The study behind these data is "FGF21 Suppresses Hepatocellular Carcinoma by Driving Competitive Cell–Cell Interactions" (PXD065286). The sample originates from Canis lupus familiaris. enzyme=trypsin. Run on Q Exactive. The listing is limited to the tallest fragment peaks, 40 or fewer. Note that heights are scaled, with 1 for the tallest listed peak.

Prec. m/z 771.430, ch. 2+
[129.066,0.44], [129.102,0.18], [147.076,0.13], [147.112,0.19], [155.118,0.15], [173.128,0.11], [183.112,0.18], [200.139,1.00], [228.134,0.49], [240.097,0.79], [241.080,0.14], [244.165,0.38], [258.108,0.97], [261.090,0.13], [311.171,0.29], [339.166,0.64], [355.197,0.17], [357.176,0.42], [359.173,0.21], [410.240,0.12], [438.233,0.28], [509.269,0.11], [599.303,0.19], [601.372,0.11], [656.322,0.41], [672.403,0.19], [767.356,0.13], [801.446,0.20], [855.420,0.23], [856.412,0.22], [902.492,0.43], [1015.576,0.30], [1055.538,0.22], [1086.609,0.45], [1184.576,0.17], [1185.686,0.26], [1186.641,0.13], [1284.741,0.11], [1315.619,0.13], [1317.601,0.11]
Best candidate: EQVVALTEANQVLK (confident, 99%)
Calculated monoisotopic mass: 1540.8461 Da
Explained intensity: 52%
Bond coverage: 10 of 13
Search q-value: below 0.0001
Protein match: Golgin A3 (GOLGA3, A0A8C0PBI3)
Observed mass: 1540.845 Da
Order not fixed by the main ion series: E1-Q2, Q11-L13
Peak annotations:
147.112  y1 +K
601.372  y5
672.403  y6 +A
801.446  y7 +E
902.492  y8 +T
1015.576  y9 +L
1086.609  y10 +A
1185.686  y11 +V
1284.741  y12 +V
258.108  b2 +EQ
357.176  b3 +V
1055.538  b10
129.102  y1-H2O
240.097  b2-H2O
241.080  b2-NH3
339.166  b3-H2O
438.233  b4-H2O
509.269  b5-H2O
Likely co-fragmented peptide: NLMESLAQGPEEPK [z=2] - b2 228.134, y2 244.165, b3 359.173, y5 599.303, y6 656.322, y8 855.420, y11 1184.576, y12 1315.619